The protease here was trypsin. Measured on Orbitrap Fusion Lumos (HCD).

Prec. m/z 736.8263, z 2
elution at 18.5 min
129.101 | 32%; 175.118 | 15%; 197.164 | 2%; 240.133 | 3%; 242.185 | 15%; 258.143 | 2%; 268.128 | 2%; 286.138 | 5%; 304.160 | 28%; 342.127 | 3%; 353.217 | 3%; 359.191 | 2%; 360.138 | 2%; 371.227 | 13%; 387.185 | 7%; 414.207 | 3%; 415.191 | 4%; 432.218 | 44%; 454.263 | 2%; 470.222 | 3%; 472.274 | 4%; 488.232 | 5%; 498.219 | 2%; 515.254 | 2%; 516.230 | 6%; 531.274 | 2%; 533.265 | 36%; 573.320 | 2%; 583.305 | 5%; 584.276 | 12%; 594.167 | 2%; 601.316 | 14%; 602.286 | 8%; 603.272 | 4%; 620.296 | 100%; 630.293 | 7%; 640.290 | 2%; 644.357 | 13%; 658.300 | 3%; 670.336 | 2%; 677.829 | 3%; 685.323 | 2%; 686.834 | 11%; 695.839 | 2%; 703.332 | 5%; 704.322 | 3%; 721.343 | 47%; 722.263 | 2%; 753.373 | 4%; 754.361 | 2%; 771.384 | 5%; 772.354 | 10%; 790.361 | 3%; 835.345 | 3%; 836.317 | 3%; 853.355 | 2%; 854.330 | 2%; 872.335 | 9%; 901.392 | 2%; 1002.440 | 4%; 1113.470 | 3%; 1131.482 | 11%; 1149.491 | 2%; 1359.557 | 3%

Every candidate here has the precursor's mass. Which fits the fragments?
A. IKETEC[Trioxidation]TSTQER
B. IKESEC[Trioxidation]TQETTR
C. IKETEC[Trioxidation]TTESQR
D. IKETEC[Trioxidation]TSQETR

Choose A, IKETEC[Trioxidation]TSTQER. Matched fragment ions of the b and y series: 13 for A, 4 for B, 10 for C and 11 for D.

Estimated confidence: 90%
Ion assignments: 175.118 y1, 240.133 internal KE-H2O, 242.185 b2, 258.143 internal KE, 304.160 y2, 342.127 internal ETE-H2O, 353.217 b3-H2O, 359.191 internal KET, 360.138 internal ETE, 371.227 b3, 414.207 y3-H2O, 415.191 y3-NH3, 432.218 y3, 454.263 b4-H2O, 472.274 b4, 488.232 internal KETE, 515.254 y4-H2O, 533.265 y4, 573.320 a5, 583.305 b5-H2O, 601.316 b5, 602.286 y5-H2O, 603.272 y5-NH3, 620.296 y5, 703.332 y6-H2O, 704.322 y6-NH3, 721.343 y6, 835.345 b7-H2O, 853.355 b7, 854.330 y7-H2O, 872.335 y7, 1359.557 y11